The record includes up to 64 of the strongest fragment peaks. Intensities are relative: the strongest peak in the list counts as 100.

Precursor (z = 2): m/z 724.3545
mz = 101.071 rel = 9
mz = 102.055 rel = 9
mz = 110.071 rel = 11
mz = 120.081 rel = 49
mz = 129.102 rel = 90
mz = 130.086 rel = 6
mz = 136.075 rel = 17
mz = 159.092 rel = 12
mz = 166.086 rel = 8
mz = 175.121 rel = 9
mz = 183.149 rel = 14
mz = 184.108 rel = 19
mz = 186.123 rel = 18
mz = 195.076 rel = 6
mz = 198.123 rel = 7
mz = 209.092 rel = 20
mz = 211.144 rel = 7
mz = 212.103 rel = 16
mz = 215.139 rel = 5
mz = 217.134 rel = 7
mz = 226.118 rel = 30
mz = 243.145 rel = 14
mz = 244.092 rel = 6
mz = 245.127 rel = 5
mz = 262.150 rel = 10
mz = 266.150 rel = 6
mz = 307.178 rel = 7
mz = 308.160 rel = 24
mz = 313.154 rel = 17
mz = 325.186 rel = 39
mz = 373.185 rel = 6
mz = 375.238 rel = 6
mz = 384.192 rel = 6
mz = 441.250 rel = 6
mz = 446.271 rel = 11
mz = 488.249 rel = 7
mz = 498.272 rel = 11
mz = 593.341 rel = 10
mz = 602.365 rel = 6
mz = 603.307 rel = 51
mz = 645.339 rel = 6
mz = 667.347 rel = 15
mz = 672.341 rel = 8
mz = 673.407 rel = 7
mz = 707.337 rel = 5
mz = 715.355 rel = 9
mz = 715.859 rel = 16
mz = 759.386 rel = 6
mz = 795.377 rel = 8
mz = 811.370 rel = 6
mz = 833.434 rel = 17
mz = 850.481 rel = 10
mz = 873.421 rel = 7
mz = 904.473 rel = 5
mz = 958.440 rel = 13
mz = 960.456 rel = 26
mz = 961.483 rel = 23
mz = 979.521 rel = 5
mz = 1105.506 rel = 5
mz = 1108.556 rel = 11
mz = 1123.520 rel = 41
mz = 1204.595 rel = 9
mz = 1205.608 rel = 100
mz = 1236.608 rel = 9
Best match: NPIYSNNFGKFF (99%)
PTMs: none
Chemical formula: C70H94N16O18
Precursor mass error: +0.9 ppm
Intensity explained: 33%
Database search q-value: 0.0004
Precursor neutral mass: 1446.694 Da
Peptide ends: one end was not made by the enzyme
Fragment annotation:
mz,ion
120.081,immonium F
136.075,immonium Y
166.086,y1
184.108,a2
195.076,b2-NH3
212.103,b2
307.178,b3-H2O
308.160,b3-NH3
313.154,y2
325.186,b3
441.250,y3
488.249,b4
498.272,y4
645.339,y5
759.386,y6
873.421,y7
960.456,y8
1105.506,y9-H2O
1123.520,y9
1236.608,y10

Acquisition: Experimental condition: material: tempeh; extract: SDS lysate, S-Trap tryptic peptides. The protein sample was treated with trypsin for digestion. Instrument: Orbitrap Exploris 480; fragmentation: HCD.